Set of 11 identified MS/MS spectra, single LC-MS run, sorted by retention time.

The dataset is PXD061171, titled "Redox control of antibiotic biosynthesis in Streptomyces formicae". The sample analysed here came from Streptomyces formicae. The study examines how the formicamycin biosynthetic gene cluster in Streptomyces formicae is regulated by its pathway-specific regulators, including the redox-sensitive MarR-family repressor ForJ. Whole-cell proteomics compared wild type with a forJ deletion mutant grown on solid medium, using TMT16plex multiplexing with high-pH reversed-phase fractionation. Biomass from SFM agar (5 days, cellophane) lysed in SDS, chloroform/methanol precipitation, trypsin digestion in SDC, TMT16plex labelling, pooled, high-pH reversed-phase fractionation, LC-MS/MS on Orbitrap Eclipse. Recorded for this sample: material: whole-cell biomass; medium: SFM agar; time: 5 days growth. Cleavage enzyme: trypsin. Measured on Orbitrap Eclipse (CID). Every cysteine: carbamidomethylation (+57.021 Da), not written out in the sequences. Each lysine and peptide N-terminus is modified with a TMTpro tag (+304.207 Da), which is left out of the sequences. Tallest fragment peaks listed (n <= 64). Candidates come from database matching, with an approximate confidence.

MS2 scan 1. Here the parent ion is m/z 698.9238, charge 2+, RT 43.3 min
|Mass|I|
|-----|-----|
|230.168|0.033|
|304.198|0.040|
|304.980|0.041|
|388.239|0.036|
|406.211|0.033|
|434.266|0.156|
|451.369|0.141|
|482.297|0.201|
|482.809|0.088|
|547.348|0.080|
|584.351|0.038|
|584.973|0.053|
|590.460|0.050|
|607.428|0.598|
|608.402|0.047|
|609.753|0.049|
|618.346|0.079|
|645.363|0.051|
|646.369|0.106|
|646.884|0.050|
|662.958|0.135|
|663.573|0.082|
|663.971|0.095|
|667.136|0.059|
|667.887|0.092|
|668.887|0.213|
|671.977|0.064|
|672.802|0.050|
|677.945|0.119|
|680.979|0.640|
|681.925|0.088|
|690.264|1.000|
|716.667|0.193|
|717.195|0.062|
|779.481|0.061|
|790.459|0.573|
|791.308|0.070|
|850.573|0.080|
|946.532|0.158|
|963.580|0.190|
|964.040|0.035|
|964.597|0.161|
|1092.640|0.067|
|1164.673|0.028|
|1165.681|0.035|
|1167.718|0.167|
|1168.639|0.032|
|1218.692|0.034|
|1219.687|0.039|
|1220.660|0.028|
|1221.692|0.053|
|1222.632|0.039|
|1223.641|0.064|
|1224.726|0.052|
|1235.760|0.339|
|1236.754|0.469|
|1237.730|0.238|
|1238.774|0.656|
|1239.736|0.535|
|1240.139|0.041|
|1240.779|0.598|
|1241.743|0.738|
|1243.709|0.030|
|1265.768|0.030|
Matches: {"ELAGDRK": "90%"}
Backbone bonds with an ion: 5 of 6
Observed mass: 1395.833 Da
Order not shown by the fragments: G4-D5
Peaks accounted for: {"607.428": "y2", "790.459": "b5", "482.297": "y6++", "963.580": "y6", "964.597": "y6 M+1", "946.532": "b6", "434.266": "b1", "547.348": "b2", "779.481": "y4"}

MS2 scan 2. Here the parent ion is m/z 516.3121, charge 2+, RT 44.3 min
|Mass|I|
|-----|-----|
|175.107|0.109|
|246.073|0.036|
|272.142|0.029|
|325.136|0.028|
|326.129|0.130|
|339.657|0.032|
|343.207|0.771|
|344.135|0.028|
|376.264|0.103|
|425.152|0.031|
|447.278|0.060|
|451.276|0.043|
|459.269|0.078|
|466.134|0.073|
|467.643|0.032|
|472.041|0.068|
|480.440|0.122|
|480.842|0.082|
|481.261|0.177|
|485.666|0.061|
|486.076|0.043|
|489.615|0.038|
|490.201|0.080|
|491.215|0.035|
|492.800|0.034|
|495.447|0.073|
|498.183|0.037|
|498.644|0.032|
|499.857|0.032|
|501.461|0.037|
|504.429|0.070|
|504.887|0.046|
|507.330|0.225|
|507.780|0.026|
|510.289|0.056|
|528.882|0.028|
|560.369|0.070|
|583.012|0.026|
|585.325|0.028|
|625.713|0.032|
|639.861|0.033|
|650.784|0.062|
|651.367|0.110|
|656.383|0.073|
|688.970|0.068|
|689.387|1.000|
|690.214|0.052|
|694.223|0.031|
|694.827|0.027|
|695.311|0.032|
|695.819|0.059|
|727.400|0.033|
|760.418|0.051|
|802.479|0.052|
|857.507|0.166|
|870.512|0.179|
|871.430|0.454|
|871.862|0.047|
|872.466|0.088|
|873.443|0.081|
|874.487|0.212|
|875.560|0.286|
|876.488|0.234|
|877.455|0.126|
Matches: {"AALEPAR": "99%"}
Backbone bonds with an ion: 5 of 6
Observed mass: 1030.610 Da
Order not shown by the fragments: P5-A6
Peaks accounted for: {"689.387": "b4", "343.207": "y3", "857.507": "b6", "376.264": "b1", "656.383": "y6", "560.369": "b3", "447.278": "b2", "585.325": "y5", "507.780": "prec-NH3++"}

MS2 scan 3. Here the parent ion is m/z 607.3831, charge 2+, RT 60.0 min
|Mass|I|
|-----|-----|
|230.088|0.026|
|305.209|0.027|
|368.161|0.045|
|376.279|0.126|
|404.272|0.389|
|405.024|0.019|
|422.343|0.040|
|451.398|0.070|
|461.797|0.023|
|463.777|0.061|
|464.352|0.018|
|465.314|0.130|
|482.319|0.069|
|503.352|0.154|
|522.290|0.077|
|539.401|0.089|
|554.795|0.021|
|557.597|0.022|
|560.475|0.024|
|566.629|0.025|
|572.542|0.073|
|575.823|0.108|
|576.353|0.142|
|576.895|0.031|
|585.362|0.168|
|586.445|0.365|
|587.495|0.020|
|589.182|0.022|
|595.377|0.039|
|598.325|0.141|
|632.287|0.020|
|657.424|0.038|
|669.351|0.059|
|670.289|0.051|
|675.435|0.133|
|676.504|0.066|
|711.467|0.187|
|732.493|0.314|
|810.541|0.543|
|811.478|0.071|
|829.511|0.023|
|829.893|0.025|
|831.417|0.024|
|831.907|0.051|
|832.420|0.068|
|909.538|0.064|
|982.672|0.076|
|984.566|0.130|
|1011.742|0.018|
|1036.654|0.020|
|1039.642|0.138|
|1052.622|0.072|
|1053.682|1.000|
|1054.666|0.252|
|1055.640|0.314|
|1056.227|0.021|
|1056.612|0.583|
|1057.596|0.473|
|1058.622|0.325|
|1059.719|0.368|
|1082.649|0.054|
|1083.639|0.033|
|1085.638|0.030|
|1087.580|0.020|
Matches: {"VVTAGPPLR": "90%"}
Backbone bonds with an ion: 5 of 8
Observed mass: 1212.752 Da
Order not shown by the fragments: V1-V2, T3-A4, P7-L8
Peaks accounted for: {"503.352": "b2", "1039.642": "b8", "675.435": "b4", "482.319": "y4", "657.424": "b4-H2O", "305.209": "cleaved tag", "829.511": "b6"}

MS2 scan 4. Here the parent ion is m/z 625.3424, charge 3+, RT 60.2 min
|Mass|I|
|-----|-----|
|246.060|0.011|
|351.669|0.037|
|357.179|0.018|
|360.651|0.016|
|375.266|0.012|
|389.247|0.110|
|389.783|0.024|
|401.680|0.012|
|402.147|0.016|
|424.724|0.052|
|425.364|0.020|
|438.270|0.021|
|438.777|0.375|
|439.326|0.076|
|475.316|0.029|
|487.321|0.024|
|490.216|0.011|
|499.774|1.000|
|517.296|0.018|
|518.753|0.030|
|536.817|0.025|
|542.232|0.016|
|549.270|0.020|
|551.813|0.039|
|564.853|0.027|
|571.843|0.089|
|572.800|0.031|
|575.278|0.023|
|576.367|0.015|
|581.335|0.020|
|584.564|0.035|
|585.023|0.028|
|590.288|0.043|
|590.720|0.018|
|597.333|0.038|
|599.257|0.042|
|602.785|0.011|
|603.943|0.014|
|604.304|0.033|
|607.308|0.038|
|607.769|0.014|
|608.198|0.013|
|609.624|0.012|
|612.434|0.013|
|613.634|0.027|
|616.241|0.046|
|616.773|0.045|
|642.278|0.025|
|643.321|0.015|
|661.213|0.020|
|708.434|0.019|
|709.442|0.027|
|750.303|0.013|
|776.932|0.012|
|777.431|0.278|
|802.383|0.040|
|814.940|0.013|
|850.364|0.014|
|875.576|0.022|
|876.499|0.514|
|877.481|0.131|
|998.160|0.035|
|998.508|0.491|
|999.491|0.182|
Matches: {"AVTSGGVPVCPVAEAR": "90%"}
Backbone bonds with an ion: 5 of 15
Observed mass: 1873.005 Da
Order not shown by the fragments: A1-V2, S4-G6, P8-V9, C10-R16
Peaks accounted for: {"876.499": "b7", "998.508": "y9", "777.431": "b6", "802.383": "y7", "475.316": "b2", "357.179": "y3-H2O", "576.367": "b3"}

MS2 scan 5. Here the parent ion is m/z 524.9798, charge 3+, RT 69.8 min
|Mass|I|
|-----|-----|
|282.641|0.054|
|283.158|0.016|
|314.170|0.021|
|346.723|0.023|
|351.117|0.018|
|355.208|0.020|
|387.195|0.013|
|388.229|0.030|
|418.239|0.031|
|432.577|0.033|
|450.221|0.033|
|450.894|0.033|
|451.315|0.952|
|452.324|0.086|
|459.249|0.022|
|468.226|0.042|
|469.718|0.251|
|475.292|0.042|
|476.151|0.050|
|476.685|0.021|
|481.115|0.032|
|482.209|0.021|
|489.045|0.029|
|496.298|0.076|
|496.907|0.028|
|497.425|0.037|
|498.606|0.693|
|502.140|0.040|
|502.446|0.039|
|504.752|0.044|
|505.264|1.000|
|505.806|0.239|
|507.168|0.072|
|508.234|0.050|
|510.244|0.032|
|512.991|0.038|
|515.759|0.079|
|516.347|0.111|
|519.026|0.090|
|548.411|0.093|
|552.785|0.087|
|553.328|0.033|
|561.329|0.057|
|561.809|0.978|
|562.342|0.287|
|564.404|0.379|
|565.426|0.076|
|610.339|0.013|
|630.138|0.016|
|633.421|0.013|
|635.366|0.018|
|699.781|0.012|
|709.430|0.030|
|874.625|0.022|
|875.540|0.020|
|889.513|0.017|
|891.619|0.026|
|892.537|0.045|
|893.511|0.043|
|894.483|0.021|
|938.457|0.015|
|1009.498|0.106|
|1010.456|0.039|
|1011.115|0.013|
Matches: {"TFGVGDGALK": "99%"}
Backbone bonds with an ion: 7 of 9
Observed mass: 1571.918 Da
Order not shown by the fragments: T1-F2, G5-D6
Peaks accounted for: {"451.315": "y1", "564.404": "y2", "1009.498": "b8", "452.324": "y1 M+1", "553.328": "b2", "709.430": "b4", "346.723": "y4++", "938.457": "b7", "610.339": "b3"}

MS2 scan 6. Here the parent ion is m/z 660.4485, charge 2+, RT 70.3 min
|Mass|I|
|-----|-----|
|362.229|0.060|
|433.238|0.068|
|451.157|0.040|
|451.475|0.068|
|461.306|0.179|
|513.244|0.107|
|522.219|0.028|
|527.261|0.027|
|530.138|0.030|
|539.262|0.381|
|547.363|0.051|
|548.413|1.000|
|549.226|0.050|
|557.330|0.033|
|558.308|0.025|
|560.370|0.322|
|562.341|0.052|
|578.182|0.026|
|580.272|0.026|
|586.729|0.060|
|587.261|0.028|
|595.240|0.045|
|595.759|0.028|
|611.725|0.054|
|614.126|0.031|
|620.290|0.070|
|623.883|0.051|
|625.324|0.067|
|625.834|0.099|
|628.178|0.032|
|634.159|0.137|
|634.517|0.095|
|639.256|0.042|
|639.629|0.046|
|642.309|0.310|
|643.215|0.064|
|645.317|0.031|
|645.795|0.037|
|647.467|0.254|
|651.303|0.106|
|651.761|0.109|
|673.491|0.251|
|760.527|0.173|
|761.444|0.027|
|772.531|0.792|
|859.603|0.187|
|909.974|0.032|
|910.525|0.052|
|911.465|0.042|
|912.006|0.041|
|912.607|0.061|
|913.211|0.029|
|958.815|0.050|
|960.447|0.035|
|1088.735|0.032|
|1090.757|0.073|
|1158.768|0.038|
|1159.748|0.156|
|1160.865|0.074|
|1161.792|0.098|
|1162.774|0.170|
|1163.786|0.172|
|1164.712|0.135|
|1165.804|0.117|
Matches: {"GVVIVPK": "90%", "GVVVLPK": "5%"}
Backbone bonds with an ion: 4 of 6
Observed mass: 1318.882 Da
Order not shown by the fragments: I4-V5, P6-K7
Peaks accounted for (top candidate): {"772.531": "b5", "560.370": "b3", "859.603": "y5", "461.306": "b2", "760.527": "y4", "362.229": "b1"}

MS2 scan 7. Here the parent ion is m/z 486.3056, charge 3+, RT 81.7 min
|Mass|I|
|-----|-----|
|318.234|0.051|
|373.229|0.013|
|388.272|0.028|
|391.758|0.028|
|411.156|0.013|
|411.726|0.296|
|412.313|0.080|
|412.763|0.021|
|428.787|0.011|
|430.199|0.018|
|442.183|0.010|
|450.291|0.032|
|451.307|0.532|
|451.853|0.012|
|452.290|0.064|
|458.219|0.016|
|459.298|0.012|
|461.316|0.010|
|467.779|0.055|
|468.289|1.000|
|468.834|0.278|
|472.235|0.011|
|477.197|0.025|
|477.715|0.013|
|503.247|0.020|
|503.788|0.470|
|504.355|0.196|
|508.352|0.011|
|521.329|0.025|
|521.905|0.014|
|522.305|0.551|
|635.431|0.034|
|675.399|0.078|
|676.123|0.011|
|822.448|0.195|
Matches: {"AVAEFLAK": "90%"}
Backbone bonds with an ion: 3 of 7
Observed mass: 1455.895 Da
Order not shown by the fragments: A1-E4, L6-A7
Peaks accounted for: {"451.307": "y1", "822.448": "b5", "675.399": "b4", "318.234": "y3++", "635.431": "y3", "391.758": "y4++"}

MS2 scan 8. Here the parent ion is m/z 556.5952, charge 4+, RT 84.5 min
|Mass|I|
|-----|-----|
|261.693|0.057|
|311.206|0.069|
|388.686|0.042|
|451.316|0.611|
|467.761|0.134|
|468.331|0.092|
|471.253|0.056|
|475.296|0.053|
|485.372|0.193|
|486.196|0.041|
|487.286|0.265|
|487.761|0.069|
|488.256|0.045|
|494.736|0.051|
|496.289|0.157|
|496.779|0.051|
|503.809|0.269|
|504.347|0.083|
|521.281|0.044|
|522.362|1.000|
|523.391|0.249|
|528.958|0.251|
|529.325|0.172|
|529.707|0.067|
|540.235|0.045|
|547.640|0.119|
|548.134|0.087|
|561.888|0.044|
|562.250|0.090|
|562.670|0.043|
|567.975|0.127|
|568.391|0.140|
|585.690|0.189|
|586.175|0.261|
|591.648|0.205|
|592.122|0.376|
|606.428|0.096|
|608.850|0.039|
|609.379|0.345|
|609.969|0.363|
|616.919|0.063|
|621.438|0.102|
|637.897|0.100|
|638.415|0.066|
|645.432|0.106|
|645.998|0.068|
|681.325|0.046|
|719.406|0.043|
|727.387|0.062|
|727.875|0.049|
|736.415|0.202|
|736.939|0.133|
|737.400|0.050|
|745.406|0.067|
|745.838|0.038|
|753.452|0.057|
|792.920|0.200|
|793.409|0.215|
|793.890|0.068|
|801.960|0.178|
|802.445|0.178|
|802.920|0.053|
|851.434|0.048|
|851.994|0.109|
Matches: {"TTVIGGTGLIGSQLVAK": "90%"}
Backbone bonds with an ion: 7 of 16
Observed mass: 2222.352 Da
Order not shown by the fragments: T1-T7, S12-L14
Peaks accounted for: {"522.362": "y2", "451.316": "y1", "503.809": "y7++", "645.432": "y10++", "621.438": "y3", "504.347": "y2-H2O", "311.206": "y3++", "616.919": "y9++", "475.296": "y6++"}

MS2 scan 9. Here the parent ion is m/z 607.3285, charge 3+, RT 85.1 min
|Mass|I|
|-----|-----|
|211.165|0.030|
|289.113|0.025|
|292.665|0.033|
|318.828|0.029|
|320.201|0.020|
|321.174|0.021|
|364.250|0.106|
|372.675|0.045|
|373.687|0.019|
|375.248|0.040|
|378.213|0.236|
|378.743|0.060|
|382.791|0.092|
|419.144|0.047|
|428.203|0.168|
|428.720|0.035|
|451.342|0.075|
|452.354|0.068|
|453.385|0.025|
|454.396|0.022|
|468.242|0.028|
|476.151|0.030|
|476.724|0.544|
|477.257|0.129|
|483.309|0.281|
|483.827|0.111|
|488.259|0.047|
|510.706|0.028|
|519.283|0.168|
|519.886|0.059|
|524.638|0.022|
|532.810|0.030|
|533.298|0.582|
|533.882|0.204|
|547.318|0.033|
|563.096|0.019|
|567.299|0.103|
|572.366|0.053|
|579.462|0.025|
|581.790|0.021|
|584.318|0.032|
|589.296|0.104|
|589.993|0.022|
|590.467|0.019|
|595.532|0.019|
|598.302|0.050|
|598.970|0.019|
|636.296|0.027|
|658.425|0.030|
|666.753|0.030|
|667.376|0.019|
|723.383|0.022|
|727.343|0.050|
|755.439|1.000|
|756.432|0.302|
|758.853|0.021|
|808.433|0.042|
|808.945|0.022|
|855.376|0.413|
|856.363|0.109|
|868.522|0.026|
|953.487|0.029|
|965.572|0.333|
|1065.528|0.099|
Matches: {"FDCQPLPGLLAER": "90%"}
Backbone bonds with an ion: 5 of 12
Observed mass: 1818.964 Da
Order not shown by the fragments: F1-D2, P7-R13
Peaks accounted for: {"755.439": "y7", "855.376": "b4", "965.572": "y9", "756.432": "y7 M+1", "483.309": "y9++", "378.213": "y7++", "567.299": "b2", "1065.528": "b6", "727.343": "b3", "292.665": "y5-NH3++", "547.318": "y10++", "584.318": "y5-NH3", "868.522": "y8", "321.174": "y6-NH3++"}

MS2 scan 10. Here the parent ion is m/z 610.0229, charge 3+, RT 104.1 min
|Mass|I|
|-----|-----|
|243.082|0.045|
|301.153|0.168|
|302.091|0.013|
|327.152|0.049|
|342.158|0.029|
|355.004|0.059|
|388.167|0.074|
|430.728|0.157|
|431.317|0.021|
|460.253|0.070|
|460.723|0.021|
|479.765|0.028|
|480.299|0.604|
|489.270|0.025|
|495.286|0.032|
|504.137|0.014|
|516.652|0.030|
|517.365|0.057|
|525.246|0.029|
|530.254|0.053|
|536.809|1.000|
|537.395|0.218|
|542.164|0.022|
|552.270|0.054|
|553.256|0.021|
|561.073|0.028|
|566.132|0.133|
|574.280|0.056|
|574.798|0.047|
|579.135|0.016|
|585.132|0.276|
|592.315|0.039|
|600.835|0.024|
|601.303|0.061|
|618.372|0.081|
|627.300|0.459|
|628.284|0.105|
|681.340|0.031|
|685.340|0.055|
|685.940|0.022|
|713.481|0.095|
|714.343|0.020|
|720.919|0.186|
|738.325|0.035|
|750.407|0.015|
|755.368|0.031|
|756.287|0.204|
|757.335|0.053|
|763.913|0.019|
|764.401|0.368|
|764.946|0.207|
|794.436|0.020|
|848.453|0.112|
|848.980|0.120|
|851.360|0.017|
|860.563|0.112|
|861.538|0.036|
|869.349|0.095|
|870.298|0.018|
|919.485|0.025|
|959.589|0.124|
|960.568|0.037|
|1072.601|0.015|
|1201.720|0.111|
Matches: {"VIPVFVLEPAASPAGG": "90%"}
Backbone bonds with an ion: 8 of 15
Observed mass: 1827.047 Da
Order not shown by the fragments: V1-I2, P3-V4, L7-E8, P13-G16
Peaks accounted for: {"627.300": "y8", "301.153": "y4", "959.589": "b6", "860.563": "b5", "1201.720": "b8", "713.481": "b4", "388.167": "y5", "517.365": "b2", "530.254": "y7", "738.325": "y9-H2O"}

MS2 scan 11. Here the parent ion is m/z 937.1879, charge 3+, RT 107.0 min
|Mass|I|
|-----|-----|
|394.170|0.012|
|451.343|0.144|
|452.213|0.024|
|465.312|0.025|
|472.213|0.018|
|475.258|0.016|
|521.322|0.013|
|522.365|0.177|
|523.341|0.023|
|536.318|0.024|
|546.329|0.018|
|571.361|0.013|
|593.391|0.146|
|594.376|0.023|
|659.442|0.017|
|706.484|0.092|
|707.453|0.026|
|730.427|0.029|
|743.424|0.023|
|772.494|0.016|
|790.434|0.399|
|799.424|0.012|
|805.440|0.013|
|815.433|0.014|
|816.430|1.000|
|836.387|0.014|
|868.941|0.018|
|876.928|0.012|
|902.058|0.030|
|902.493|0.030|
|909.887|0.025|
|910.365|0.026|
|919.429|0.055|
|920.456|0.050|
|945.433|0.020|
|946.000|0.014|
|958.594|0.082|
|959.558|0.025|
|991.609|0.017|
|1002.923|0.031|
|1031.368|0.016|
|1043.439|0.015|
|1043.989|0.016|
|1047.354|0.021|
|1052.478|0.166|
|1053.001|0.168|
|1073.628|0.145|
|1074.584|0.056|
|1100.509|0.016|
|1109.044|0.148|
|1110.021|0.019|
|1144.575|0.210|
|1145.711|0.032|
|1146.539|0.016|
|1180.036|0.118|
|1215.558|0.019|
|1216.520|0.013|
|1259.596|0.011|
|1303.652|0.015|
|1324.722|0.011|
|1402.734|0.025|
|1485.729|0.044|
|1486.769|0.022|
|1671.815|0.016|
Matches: {"AVALADLDPSDLGEFADVLAAK": "90%"}
Backbone bonds with an ion: 9 of 21
Observed mass: 2808.542 Da
Order not shown by the fragments: A1-L4, A5-L7, P9-L12, G13-E14, A16-V18, A21-K22
Peaks accounted for: {"522.365": "y2", "593.391": "y3", "1073.628": "b8", "706.484": "y4", "958.594": "b7", "868.941": "y14++", "659.442": "b4", "991.609": "y7", "1671.815": "b14", "1324.722": "y10"}